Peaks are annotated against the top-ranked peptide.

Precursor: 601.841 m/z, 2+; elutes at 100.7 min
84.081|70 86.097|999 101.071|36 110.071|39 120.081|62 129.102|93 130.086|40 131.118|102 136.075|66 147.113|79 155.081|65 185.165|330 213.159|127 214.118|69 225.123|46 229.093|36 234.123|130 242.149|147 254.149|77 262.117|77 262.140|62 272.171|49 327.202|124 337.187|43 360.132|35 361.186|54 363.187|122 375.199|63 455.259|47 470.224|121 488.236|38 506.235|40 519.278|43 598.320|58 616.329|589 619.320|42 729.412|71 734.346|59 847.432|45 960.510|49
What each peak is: y1 at 147.113, y2 at 262.140, y3 at 363.187, y5 at 519.278, y6 at 616.329, y7 at 729.412, b2 at 213.159, b3 at 327.202, y1-H2O at 129.102, y1-NH3 at 130.086, y6-H2O at 598.320, a2 at 185.165, internal PG at 155.081, internal VN at 214.118, internal NF-CO at 234.123, internal PGV at 254.149, internal NF at 262.117, internal VNF at 361.186, internal PGVTD at 470.224, imm. K-NH3 at 84.081, imm. L/I at 86.097, imm. F at 120.081
Plausible peptides:
1. IVNFIPGVTDK, very strong, 99%
PTMs: none | Elemental formula: C56H91N13O16 | Bonds covered: 8 of 10 | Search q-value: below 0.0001 | Protein match: Elongation factor 1-gamma, putative (G4LXB1) | Order not fixed by the main ion series: I1-V2, G7-V8

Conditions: The sample analysed here came from Schistosoma mansoni. Conditions of this sample: material: male head; time: adult, 45 days after mouse infection; sex: male. Proteins were subjected to digestion with trypsin.